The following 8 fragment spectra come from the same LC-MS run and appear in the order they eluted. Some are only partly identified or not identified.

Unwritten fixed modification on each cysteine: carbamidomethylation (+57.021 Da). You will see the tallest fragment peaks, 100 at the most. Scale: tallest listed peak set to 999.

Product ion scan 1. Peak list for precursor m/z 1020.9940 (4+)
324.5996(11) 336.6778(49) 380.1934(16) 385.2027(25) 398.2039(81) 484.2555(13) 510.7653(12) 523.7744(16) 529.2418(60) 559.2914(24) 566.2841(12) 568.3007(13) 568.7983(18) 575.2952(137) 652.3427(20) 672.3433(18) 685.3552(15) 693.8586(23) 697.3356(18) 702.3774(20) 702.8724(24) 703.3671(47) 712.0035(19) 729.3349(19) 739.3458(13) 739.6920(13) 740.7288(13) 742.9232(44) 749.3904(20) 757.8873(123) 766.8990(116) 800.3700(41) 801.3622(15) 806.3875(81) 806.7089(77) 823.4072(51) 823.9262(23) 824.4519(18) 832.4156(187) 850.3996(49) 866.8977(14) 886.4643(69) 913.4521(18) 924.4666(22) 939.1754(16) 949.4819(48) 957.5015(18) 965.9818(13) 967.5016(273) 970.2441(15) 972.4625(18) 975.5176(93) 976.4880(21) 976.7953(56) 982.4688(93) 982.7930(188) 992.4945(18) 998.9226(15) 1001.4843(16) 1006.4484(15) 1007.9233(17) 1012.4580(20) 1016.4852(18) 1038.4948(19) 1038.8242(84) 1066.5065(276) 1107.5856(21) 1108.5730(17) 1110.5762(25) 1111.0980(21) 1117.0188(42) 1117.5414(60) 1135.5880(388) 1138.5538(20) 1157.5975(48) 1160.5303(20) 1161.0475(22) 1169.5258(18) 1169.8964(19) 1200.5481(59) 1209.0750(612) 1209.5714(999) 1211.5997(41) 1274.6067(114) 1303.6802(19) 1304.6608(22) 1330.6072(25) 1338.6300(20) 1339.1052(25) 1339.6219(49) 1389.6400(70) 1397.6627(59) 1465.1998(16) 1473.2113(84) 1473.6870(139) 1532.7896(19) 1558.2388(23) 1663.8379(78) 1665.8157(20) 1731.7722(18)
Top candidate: RPSYAPPPTPAPATQMPSTPGFVGYNPYSHLAYNNYR isolated at M+1
P(correct): 90%
Elemental formula: C187H267N49O53S; Bond coverage: 17 of 36; Protein: SWI/SNF-related matrix-associated actin-dependent regulator of chromatin subfamily E member 1 (SMARCE1, Q969G3); Protein's organism: Homo sapiens
Annotated peaks: 336.6778 -> b6++, 385.2027 -> b7++, 398.2039 -> int PATQ, 484.2555 -> b9++, 523.7744 -> b10-H2O++, 529.2418 -> int PATQM, 559.2914 -> b11-H2O++, 568.3007 -> b11++, 568.7983 -> b11++ M+1, 575.2952 -> b5+, 652.3427 -> b13++, 672.3433 -> b6+, 693.8586 -> b14-H2O++, 702.8724 -> b14++, 729.3349 -> y5+, 757.8873 -> b15-H2O++, 766.8990 -> b15++, 800.3700 -> y6+, 806.3875 -> y21+++, 823.4072 -> b16-H2O++, 832.4156 -> b16++, 913.4521 -> y7+, 924.4666 -> b18++, 949.4819 -> b9-H2O+, 965.9818 -> b19-H2O++, 967.5016 -> b9+, 982.4688 -> y26+++, 1016.4852 -> prec-NH3++++, 1038.4948 -> y28+++, 1038.8242 -> y28+++ M+1, 1066.5065 -> y18++, 1117.0188 -> y19++, 1135.5880 -> b11+, 1160.5303 -> y20++, 1200.5481 -> y21-NH3++, 1209.0750 -> y21++, 1209.5714 -> y21++ M+1, 1274.6067 -> y22++, 1303.6802 -> b13+, 1338.6300 -> y23++, 1397.6627 -> y11+, 1473.2113 -> y26++, 1532.7896 -> b15+, 1663.8379 -> b16+, 1731.7722 -> y14+

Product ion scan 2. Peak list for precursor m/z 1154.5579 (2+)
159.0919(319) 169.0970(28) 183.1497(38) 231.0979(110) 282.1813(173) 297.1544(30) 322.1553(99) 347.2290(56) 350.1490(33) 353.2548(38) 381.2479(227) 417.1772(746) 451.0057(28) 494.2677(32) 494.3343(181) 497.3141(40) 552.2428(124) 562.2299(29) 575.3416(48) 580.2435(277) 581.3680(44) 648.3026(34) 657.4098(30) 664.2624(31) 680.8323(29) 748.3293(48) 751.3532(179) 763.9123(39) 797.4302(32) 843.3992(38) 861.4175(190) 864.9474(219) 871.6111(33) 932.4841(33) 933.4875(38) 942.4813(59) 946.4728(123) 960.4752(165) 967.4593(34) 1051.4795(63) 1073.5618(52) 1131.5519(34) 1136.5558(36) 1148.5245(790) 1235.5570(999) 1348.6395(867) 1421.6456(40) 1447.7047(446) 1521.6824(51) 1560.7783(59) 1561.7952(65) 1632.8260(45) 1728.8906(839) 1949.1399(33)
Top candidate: TEWYPALVISPSCNDDITVK
P(correct): 99%
Elemental formula: C103H158N24O34S; Bond coverage: 11 of 19; Protein: AT-rich interactive domain-containing protein 4A (ARID4A, P29374); Protein's organism: Homo sapiens
Annotated peaks: 159.0919 -> imm(W), 169.0970 -> int PA, 231.0979 -> b2+, 282.1813 -> int PAL, 322.1553 -> int WY-CO, 347.2290 -> y3+, 350.1490 -> int WY, 381.2479 -> int PALV, 417.1772 -> b3+, 494.3343 -> int PALVI, 552.2428 -> a4+, 562.2299 -> b4-H2O+, 575.3416 -> y5+, 580.2435 -> b4+, 581.3680 -> int PALVIS, 748.3293 -> b6+, 843.3992 -> b7-H2O+, 861.4175 -> b7+, 864.9474 -> y16++, 932.4841 -> a8+, 933.4875 -> a8+ M+1, 942.4813 -> b8-H2O+, 946.4728 -> y17++, 960.4752 -> b8+, 1051.4795 -> y9+, 1073.5618 -> b9+, 1148.5245 -> y10+, 1235.5570 -> y11+, 1348.6395 -> y12+, 1447.7047 -> y13+, 1560.7783 -> y14+, 1561.7952 -> y14+ M+1, 1728.8906 -> y16+

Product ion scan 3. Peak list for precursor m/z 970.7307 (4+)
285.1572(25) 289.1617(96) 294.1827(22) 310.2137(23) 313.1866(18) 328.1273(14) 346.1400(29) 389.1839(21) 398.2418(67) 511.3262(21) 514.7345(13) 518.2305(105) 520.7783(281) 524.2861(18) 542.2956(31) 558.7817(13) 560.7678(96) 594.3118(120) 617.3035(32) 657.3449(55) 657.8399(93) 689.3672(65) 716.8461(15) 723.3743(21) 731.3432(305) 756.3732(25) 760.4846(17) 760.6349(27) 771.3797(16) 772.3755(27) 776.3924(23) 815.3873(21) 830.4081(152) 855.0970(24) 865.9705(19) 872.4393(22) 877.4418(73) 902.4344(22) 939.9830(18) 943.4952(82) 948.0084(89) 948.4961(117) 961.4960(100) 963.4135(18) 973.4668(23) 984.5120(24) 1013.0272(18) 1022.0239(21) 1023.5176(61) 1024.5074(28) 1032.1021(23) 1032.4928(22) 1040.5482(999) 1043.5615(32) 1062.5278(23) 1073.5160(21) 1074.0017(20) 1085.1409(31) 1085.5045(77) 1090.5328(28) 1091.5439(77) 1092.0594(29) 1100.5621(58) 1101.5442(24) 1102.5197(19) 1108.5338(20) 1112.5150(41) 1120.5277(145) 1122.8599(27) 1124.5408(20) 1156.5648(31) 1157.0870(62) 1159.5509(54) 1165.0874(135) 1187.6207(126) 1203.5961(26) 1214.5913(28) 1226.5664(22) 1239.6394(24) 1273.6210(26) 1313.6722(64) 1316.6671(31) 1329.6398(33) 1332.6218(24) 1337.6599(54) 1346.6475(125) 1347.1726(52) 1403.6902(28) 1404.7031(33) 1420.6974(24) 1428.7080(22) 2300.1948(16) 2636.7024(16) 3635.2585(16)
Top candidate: AGIATQFSTANGQVNLRGPGTSAEFSEFPLVNVNDNR isolated at M+1
P(correct): 80%
Also possible: AGIATQFSTAN[Deamidated]GQVNLRGPGTSAEFSEFPLVNVNDNR (5%)
Protein: Zinc finger protein 148 (ZNF148, Q9UQR1); Protein's organism: Homo sapiens
Annotated peaks, assuming the first: 285.1572 -> int GQV, 289.1617 -> y2+, 310.2137 -> int PLV, 313.1866 -> b4+, 518.2305 -> y4+, 520.7783 -> y9++, 524.2861 -> b6-H2O+, 542.2956 -> b6+, 594.3118 -> y10++, 617.3035 -> y5+, 689.3672 -> b7+, 731.3432 -> y6+, 776.3924 -> b8+, 830.4081 -> y7+, 877.4418 -> b9+, 943.4952 -> y8+, 1013.0272 -> b21-NH3++, 1023.5176 -> y9-NH3+, 1040.5482 -> y9+, 1062.5278 -> b11+, 1091.5439 -> b23-H2O++, 1092.0594 -> b23-NH3++, 1100.5621 -> b23++, 1101.5442 -> b12-H2O+, 1102.5197 -> b12-NH3+, 1156.5648 -> b24-NH3++, 1165.0874 -> b24++, 1187.6207 -> y10+, 1273.6210 -> b26-NH3++, 1316.6671 -> y11+, 1329.6398 -> b14-NH3+, 1337.6599 -> b27-H2O++, 1346.6475 -> b14+, 1403.6902 -> y12+, 1404.7031 -> y12+ M+1

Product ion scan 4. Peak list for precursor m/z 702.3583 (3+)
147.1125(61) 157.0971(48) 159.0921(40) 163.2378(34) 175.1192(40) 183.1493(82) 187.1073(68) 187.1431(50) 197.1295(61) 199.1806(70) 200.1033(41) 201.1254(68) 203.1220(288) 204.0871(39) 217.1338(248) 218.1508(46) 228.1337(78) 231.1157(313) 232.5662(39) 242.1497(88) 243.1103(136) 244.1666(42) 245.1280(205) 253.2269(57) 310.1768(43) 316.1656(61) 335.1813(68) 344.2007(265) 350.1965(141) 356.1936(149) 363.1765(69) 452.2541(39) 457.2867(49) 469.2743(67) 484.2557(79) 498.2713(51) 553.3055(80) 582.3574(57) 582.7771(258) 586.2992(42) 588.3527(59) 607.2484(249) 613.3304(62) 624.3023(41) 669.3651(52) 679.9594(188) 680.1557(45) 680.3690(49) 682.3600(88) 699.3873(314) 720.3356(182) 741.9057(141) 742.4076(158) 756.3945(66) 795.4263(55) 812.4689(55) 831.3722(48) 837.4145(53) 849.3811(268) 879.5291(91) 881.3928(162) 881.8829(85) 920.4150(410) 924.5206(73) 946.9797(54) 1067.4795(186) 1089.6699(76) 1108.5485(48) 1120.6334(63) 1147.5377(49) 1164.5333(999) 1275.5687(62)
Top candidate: MVIINQLQPFAEICNDAK isolated at M+1
P(correct): 90%
Elemental formula: C92H150N24O28S2; Bond coverage: 13 of 17; Protein: General transcription factor II-I repeat domain-containing protein 1 (GTF2IRD1, Q9UHL9); Protein's organism: Homo sapiens
Annotated peaks: 147.1125 -> y1+, 201.1254 -> y2-NH3+, 203.1220 -> a2+, 217.1338 -> int PF-CO, 218.1508 -> y2+, 228.1337 -> int IN, 231.1157 -> b2+, 242.1497 -> int QL, 243.1103 -> int NQ, 245.1280 -> int PF, 316.1656 -> int PFA, 344.2007 -> b3+, 356.1936 -> int INQ, 457.2867 -> b4+, 469.2743 -> int IINQ, 484.2557 -> int NQLQ, 582.7771 -> y10++, 607.2484 -> y5+, 682.3600 -> b6-NH3+, 699.3873 -> b6+, 720.3356 -> y6+, 812.4689 -> b7+, 831.3722 -> y7-H2O+, 849.3811 -> y7+, 920.4150 -> y8+, 1067.4795 -> y9+, 1164.5333 -> y10+, 1275.5687 -> y11-NH3+

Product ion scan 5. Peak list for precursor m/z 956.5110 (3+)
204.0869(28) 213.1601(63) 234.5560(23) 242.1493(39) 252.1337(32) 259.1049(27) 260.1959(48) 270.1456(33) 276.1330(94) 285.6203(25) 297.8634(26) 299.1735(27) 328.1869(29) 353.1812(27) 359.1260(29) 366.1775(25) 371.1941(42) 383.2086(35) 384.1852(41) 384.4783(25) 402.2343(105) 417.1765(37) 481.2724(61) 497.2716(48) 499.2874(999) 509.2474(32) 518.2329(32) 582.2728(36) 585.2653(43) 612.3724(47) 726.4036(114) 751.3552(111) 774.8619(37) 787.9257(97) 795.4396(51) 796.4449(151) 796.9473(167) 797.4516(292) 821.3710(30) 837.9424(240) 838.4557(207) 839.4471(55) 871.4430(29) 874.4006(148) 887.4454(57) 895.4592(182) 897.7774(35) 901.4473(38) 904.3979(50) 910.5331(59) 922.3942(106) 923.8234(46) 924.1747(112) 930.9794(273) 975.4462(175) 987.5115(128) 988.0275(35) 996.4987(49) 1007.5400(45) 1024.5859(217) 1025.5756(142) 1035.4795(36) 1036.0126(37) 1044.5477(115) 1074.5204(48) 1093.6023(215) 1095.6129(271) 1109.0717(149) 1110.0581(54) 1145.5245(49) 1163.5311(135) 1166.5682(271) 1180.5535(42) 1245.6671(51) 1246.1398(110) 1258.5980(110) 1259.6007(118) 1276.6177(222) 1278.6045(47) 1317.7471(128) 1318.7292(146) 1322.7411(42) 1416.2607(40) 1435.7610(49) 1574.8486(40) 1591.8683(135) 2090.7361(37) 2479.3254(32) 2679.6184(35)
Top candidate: SGSQGSVM[Oxidation]ATLQLPATNLANLANLPPGTK
P(correct): 90%
Elemental formula: C122H207N35O42S; Bond coverage: 13 of 28; Protein: YEATS domain-containing protein 2 (YEATS2, Q9ULM3); Protein's organism: Homo sapiens
Annotated peaks: 242.1493 -> int LQ, 252.1337 -> int PPG, 270.1456 -> int PAT, 299.1735 -> int NLA, 353.1812 -> int PPGT, 384.1852 -> int PATN, 402.2343 -> y4+, 417.1765 -> b5+, 481.2724 -> y5-H2O+, 497.2716 -> int PATNL, 499.2874 -> y5+, 585.2653 -> b7-H2O+, 612.3724 -> y6+, 787.9257 -> y16-NH3++, 796.4449 -> y16++, 796.9473 -> y16++ M+1, 797.4516 -> y8+, 910.5331 -> y9+, 922.3942 -> b10+, 1007.5400 -> y10-NH3+, 1024.5859 -> y10+, 1035.4795 -> b11+, 1095.6129 -> y11+, 1145.5245 -> b12-H2O+, 1163.5311 -> b12+, 1245.6671 -> y25-H2O++, 1258.5980 -> b13-H2O+, 1259.6007 -> b13-NH3+, 1276.6177 -> b13+, 1322.7411 -> y13+, 1574.8486 -> y16-NH3+, 1591.8683 -> y16+

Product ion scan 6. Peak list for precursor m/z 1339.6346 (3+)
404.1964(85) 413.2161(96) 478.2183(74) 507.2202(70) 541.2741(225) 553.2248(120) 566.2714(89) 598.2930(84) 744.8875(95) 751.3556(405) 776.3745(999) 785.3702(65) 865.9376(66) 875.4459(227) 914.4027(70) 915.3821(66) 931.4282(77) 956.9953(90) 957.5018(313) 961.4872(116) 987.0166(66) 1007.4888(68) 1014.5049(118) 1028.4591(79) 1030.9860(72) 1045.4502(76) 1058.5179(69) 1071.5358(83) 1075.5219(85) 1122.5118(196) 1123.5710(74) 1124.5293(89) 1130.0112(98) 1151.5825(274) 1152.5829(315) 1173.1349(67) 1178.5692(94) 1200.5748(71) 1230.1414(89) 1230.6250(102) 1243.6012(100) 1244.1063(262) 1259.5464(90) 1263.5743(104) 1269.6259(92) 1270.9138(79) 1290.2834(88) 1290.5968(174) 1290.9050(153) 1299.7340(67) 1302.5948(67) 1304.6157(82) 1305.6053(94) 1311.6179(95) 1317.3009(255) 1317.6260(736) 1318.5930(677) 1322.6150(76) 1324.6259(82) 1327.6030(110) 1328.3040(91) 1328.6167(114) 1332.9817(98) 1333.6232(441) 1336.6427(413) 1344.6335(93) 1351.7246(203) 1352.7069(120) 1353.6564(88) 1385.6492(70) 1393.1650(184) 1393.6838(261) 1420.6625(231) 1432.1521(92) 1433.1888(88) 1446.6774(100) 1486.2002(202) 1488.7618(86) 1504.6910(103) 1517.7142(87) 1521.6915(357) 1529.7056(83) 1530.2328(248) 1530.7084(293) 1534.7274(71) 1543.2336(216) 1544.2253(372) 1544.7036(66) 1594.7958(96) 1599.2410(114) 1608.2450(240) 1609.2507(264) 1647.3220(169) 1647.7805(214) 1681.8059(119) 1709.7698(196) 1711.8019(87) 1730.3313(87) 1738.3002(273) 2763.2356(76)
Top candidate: LNANQGGFENGEIGESEENNPLDVHSIYIVPFQCPK isolated at M+1
P(correct): 90%
Elemental formula: C175H263N47O60S; Bond coverage: 15 of 35; Protein: Zinc finger protein 770 (ZNF770, Q6IQ21); Protein's organism: Homo sapiens
Annotated peaks: 404.1964 -> y3+, 413.2161 -> b4+, 541.2741 -> b5+, 598.2930 -> b6+, 744.8875 -> y12++, 776.3745 -> y6+, 785.3702 -> b8-NH3+, 875.4459 -> y7+, 914.4027 -> b9-NH3+, 931.4282 -> b9+, 956.9953 -> y16++, 957.5018 -> y16++ M+1, 1028.4591 -> b10-NH3+, 1045.4502 -> b10+, 1151.5825 -> y9+, 1152.5829 -> y9+ M+1, 1243.6012 -> y21++, 1244.1063 -> y21++ M+1, 1327.6030 -> b13-NH3+, 1328.6167 -> b13-NH3+ M+1, 1333.6232 -> prec-NH3+++, 1336.6427 -> y23++, 1344.6335 -> b13+, 1351.7246 -> y11+, 1393.1650 -> y24++, 1486.2002 -> y26++, 1488.7618 -> y12+, 1530.7084 -> b15+, 1534.7274 -> y27-NH3++, 1543.2336 -> y27++, 1599.2410 -> y28-NH3++, 1709.7698 -> y30++, 1738.3002 -> y31++

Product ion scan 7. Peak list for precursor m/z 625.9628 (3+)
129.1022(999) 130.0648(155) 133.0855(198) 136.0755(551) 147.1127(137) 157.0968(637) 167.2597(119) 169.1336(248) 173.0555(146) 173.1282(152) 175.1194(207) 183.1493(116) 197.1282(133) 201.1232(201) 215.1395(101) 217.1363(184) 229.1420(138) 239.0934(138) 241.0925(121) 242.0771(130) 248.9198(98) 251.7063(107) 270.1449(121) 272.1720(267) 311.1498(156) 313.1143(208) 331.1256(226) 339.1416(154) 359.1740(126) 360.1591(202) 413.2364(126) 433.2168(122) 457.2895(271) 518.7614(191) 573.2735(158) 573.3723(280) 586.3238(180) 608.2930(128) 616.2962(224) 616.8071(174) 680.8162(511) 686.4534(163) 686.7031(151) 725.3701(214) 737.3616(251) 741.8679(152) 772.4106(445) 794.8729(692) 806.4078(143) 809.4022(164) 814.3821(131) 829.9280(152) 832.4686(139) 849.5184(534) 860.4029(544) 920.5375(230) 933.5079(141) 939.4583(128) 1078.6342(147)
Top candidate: [Carbamyl]-LMDLEDCALWEGKPR
P(correct): 99%
Elemental formula: C80H126N22O26S2; Bond coverage: 10 of 14; Protein: MAX gene-associated protein (MGA, Q8IWI9); Protein's organism: Homo sapiens
Annotated peaks: 129.1022 -> a1+, 157.0968 -> b1+, 175.1194 -> y1+, 272.1720 -> y2+, 360.1591 -> int MDL, 457.2895 -> y4+, 586.3238 -> y5+, 616.2962 -> y10++, 680.8162 -> y11++, 737.3616 -> y12++, 772.4106 -> y6+, 794.8729 -> y13++, 860.4029 -> y14++

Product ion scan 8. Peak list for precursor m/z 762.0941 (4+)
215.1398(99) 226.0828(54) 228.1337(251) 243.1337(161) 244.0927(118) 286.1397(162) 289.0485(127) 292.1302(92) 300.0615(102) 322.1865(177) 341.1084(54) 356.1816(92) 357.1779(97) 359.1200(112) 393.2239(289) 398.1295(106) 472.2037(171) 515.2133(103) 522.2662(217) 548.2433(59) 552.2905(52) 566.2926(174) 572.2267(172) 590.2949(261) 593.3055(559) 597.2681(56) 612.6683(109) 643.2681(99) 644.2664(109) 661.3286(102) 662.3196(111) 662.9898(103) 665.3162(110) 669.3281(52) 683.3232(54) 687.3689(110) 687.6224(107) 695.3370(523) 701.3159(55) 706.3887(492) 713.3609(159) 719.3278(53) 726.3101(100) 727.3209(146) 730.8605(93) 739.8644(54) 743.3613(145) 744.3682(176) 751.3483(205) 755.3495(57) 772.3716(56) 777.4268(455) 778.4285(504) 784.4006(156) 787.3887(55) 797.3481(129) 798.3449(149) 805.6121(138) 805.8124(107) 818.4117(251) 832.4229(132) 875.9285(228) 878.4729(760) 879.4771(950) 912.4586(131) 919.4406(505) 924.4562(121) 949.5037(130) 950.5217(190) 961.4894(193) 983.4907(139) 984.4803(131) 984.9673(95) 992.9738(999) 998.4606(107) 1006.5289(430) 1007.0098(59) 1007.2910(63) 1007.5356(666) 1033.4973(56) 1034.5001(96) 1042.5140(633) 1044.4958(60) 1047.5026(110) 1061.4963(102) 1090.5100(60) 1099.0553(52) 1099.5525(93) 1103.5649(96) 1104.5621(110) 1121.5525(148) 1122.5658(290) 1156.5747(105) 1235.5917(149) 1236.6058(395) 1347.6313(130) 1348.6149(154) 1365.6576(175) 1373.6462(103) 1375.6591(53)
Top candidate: CELN[Deamidated]GCNIVFSDLGQLYHHEAQHFR
P(correct): 65%
Also possible: CELNGCN[Deamidated]IVFSDLGQLYHHEAQHFR (20%)
Too few site-determining ions to place the modification firmly.
Protein: Zinc finger protein Rlf (RLF, Q13129); Protein's organism: Homo sapiens
Annotated peaks, assuming the first: 286.1397 -> int LN[Deamidated]G, 322.1865 -> y2+, 662.3196 -> y16+++, 669.3281 -> y10++, 695.3370 -> y17+++, 787.3887 -> y6+, 818.4117 -> y13++, 875.9285 -> y14++, 919.4406 -> y15++, 924.4562 -> y7+, 984.4803 -> y16-NH3++, 992.9738 -> y16++, 1033.4973 -> y17-H2O++, 1042.5140 -> y17++, 1044.4958 -> y8-NH3+, 1061.4963 -> y8+, 1099.0553 -> y18++, 1099.5525 -> y18++ M+1

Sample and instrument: The material is from Homo sapiens. Recorded for this sample: strain: U2OS; treatment: untreated; time: 0 h; extract: His10-SUMO-2 conjugate purification (denaturing). The peptides result from digestion with trypsin. The experiment used HCD for fragmentation.